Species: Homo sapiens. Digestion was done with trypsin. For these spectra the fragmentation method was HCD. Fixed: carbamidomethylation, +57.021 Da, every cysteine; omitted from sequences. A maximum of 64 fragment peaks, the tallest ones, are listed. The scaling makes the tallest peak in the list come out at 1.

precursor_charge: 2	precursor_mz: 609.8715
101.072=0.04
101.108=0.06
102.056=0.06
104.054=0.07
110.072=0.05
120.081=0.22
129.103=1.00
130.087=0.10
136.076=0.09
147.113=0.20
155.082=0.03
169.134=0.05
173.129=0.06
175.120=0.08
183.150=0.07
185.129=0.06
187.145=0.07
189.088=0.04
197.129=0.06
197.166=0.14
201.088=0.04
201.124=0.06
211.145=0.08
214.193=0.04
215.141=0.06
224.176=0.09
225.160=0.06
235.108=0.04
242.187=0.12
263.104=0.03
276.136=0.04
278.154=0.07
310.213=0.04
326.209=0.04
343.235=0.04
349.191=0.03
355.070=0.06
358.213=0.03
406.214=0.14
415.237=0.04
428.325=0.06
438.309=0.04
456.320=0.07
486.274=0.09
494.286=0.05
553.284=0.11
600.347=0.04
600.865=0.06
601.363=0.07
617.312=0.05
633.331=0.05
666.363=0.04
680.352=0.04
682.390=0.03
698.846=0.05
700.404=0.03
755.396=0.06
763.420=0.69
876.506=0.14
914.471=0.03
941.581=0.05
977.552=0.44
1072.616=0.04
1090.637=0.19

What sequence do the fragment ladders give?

The precursor ion (m/z 609.8715, charge 2+) has a neutral mass of 1217.728 Da.

The y series is read from the C-terminus and starts from water plus a proton (19.018):
y1 147.113: +128.095 = K
y2 278.154: +131.041 = M
y3 349.191: +71.037 = A
y4 406.214: +57.023 = G
y5 553.284: +147.070 = F
y6 666.363: +113.079 = L/I
y7 763.420: +97.057 = P
y8 876.506: +113.086 = L/I
y9 977.552: +101.046 = T
y10 1090.637: +113.085 = L/I
Between the last y ion and the whole peptide (MH+): 128.10 = K

b ions in order from the N-terminus, measured from a proton (1.007):
b2 242.187: +241.180 = possibly K + L/I
b3 343.235: +101.048 = T
b4 456.320: +113.085 = L/I
b(n) 941.581: +485.261 = unidentified residues
(MH+ - H2O) less the final b ion: 259.14 = possibly K + M

So the match is KLTLPLFGAMK, and its mass works out to 1217.721 Da. The ladders do not distinguish L from I.

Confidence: confident, 99%
Matched peaks: {"101.108": "a(1)", "104.054": "Imm-M", "120.081": "Imm-F", "129.103": "y(1)-H2O", "130.087": "y(1)-NH3", "147.113": "y(1)", "183.150": "internal LP-CO", "187.145": "internal LT-CO", "197.129": "internal LT-H2O", "211.145": "internal LP", "214.193": "a(2)", "215.141": "internal LT", "224.176": "b(2)-H2O", "225.160": "b(2)-NH3", "242.187": "b(2)", "276.136": "internal FGA", "278.154": "y(2)", "326.209": "b(3)-NH3", "343.235": "b(3)", "349.191": "y(3)", "358.213": "internal PLF", "406.214": "y(4)", "415.237": "internal PLFG", "428.325": "a(4)", "438.309": "b(4)-H2O", "456.320": "b(4)", "486.274": "internal PLFGA", "553.284": "y(5)", "600.865": "precursor-H2O++", "601.363": "precursor-H2O++ M+1", "617.312": "internal PLFGAM", "666.363": "y(6)", "763.420": "y(7)", "876.506": "y(8)", "941.581": "b(9)", "977.552": "y(9)", "1090.637": "y(10)"}